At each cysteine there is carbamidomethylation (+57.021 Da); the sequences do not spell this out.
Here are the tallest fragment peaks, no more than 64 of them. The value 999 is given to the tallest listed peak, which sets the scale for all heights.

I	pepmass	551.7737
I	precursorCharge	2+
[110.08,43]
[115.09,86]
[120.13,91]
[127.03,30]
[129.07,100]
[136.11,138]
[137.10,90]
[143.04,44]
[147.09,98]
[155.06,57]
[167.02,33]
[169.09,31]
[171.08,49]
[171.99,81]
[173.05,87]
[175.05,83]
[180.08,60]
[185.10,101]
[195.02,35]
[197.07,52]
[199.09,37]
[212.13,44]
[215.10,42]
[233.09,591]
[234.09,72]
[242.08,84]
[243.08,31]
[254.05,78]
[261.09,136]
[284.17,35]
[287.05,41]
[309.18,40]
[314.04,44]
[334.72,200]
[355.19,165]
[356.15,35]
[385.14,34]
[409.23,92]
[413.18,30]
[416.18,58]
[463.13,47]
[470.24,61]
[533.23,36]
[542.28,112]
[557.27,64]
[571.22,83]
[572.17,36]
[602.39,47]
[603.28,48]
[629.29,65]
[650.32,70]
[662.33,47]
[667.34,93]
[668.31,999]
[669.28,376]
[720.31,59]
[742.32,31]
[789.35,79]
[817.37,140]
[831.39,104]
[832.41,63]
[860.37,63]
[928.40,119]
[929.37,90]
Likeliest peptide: SSPYPTDVAR[Label:13C(6)15N(4)]
How sure: very high
Other contenders: none found
Chemical formula: C41[13C]6H73N9[15N]4O17; Calculated mass: 1101.5330 Da; Share of listed intensity explained: 49%; Bonds covered: 7 of 9; Observed mass: 1101.533 Da
Labelled peaks:
imm(Y): 136.11
a2: 147.09
y1-H2O: 167.02
b2: 175.05
y1: 185.10
b3-H2O: 254.05
y6 2+: 334.72
y3: 355.19
y3 iso1: 356.15
y7 2+: 416.18
y4: 470.24
y5: 571.22
y5 iso1: 572.17
y6-H2O: 650.32
y6: 668.31
y6 iso1: 669.28
a7: 720.31
y7: 831.39
y7 iso1: 832.41
y8: 928.40
y8 iso1: 929.37

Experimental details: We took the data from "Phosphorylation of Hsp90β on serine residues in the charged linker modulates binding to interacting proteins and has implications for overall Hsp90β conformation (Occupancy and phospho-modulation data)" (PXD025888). Sample from Homo sapiens. Run on Orbitrap Fusion. The fragment scans are low resolution (about ±0.5 m/z).